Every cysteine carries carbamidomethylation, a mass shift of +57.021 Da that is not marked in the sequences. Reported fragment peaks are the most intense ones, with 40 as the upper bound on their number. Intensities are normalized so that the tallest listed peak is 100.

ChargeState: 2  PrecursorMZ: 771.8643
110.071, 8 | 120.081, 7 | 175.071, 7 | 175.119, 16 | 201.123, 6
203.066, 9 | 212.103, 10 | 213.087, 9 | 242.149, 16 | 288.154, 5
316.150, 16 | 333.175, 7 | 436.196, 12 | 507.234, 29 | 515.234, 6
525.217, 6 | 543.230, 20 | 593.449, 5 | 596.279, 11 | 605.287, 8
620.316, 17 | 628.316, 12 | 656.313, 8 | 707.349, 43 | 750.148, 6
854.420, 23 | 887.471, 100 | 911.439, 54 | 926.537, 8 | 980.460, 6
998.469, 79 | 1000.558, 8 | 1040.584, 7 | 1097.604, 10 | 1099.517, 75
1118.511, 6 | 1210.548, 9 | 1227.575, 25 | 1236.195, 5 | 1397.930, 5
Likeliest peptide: SDIQTSGFSLATCR 0.99
Modifications: only the fixed ones
Formula: C63H103N19O24S
Precursor error: -0.2 ppm
Bonds covered: 11 of 13
Protein's organism: Sparus aurata
Neutral mass: 1541.714 Da
Residues whose order the peaks leave open: S1-D2, T12-C13
What each peak is: y1 = 175.12 | y3 = 436.20 | y4 = 507.23 | y5 = 620.32 | y6 = 707.35 | y7 = 854.42 | y8 = 911.44 | y9 = 998.47 | y10 = 1099.52 | y11 = 1227.58 | b2 = 203.07 | b3 = 316.15 | y9-18 = 980.46 | y11-17 = 1210.55 | y11-18^2+ = 605.29 | a2 = 175.07 | a3 = 288.15 | SL internal = 201.12 | IQ internal = 242.15 | F immonium = 120.08

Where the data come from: Sample from Sparus aurata. Recorded for this sample: material: skin mucus; treatment: hypoxia. Enzyme used for proteolysis: trypsin. Instrument = Q Exactive.